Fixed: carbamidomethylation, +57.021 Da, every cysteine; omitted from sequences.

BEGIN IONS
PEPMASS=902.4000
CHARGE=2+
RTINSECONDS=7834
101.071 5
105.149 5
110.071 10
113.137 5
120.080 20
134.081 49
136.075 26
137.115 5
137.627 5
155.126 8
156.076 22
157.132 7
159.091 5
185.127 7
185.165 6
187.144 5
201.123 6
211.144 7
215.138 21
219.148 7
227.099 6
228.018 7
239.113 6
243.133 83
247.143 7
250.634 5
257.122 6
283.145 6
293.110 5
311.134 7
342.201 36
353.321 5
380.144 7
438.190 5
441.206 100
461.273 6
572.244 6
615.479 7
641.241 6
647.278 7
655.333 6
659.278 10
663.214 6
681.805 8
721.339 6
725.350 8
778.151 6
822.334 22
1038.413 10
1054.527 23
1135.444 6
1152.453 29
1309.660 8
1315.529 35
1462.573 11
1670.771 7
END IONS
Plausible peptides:
* LEVFYNSEYSMPSTH (confidence 0.99)
Elemental formula: C81H114N18O27S
Precursor error: +1.8 ppm
Matched intensity: 66%
Cleavages seen: 11 of 14
Measured neutral mass: 1802.785 Da
Peak identities:
110.071	imm(H)
120.080	imm(F)
136.075	imm(Y)
156.076	y1
215.138	a2
219.148	int(VF-CO)
239.113	y2-H2O
243.133	b2
247.143	int(VF)
257.122	y2
283.145	int(FY-CO)
293.110	int(EY)
311.134	int(FY)
342.201	b3
380.144	int(SEY)
441.206	y4
572.244	y5
659.278	y6
822.334	y7
1038.413	y9
1135.444	y10-NH3
1152.453	y10
1315.529	y11
1462.573	y12

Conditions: The biological source of the sample is Homo sapiens. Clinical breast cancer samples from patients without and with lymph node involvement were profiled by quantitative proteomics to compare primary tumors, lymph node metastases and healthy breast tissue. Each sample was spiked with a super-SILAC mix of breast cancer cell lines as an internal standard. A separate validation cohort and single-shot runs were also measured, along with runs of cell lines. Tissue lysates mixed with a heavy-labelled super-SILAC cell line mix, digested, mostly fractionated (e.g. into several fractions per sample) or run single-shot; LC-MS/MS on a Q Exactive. How were the ions fragmented? By HCD.